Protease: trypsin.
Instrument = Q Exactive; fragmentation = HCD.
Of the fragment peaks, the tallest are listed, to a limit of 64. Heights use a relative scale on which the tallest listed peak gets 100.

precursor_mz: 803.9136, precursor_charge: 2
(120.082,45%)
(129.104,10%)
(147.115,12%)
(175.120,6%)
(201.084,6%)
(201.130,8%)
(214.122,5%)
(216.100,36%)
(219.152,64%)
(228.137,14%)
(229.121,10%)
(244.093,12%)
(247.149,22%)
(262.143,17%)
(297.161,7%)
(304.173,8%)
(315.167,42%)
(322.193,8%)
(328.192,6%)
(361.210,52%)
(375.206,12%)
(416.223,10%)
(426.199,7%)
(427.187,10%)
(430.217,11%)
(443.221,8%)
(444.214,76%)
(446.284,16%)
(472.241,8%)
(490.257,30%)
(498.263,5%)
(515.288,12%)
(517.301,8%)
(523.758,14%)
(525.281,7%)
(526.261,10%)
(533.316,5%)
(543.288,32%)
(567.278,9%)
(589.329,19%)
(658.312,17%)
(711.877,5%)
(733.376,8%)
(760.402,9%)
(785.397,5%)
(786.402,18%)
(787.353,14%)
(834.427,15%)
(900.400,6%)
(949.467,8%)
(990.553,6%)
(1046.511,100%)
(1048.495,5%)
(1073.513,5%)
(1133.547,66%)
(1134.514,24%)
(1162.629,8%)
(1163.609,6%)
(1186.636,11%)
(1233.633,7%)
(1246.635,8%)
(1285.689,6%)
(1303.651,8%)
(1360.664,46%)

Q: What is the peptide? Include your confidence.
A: FVGGLSPDTSEEQIK, 99%

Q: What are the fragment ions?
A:
m/z 120.08: imm F
m/z 129.10: y1-H2O
m/z 147.12: y1
m/z 214.12: int(VGG)
m/z 219.15: a2
m/z 228.14: int(GGL)
m/z 247.15: b2
m/z 304.17: b3
m/z 315.17: int(GGLS)
m/z 517.30: y4
m/z 523.76: y9++
m/z 543.29: b6-H2O
m/z 567.28: y10++
m/z 733.38: y6
m/z 834.43: y7
m/z 949.47: y8
m/z 1046.51: y9
m/z 1133.55: y10
m/z 1246.64: y11
m/z 1303.65: y12
m/z 1360.66: y13

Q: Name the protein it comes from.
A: Heterogeneous nuclear ribonucleoprotein D-like (HNRNPDL, O14979), residues 236 to 250.

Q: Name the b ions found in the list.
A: b2 and b3.

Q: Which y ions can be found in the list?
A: y1, y4, y6, y7, y8, y9, y10, y11, y12 and y13.